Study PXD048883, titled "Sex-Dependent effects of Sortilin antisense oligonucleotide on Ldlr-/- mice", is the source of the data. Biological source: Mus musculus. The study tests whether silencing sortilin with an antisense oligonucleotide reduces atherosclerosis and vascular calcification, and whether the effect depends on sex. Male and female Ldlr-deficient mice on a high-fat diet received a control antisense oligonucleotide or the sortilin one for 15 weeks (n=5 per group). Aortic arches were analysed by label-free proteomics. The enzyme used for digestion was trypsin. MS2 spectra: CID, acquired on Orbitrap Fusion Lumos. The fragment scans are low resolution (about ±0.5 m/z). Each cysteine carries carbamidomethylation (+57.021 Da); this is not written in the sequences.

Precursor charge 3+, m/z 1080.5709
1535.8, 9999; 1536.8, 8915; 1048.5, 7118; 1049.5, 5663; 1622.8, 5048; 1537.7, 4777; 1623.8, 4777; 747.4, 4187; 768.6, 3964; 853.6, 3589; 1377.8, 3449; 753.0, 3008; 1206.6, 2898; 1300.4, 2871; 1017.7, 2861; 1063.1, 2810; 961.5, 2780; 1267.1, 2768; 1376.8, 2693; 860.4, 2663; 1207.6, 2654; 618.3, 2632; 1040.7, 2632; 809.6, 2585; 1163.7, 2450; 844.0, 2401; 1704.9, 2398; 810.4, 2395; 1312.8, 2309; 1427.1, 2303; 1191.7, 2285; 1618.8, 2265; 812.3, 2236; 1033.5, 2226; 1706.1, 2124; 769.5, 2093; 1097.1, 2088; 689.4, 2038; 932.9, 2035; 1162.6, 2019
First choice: VNDLAHQLTTLGIQLSPYNLSTLEDLNTR (confidence 90%)
Elemental formula: C141H231N39O48 | Monoisotopic mass: 3238.6834 Da | Precursor error: +2.3 ppm | Backbone bonds with an ion: 10 of 28 | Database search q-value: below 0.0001 | Taxon: Mus musculus | Measured neutral mass: 3238.691 Da
Peaks accounted for:
y5 618.3
y6 747.4
y7 860.4
y8 961.5
y9 1048.5
y13 1535.8
y13++ 768.6
y14 1622.8
y14++ 812.3
y16++ 932.9
y18++ 1017.7
b11 1206.6
b13 1376.8
b13++ 689.4
b14++ 753.0
b15++ 809.6
b16 1704.9
b16-H2O++ 844.0
y9 M+1 1049.5
b11 M+1 1207.6
y13 M+1 1536.8
y14 M+1 1623.8
b16 M+1 1706.1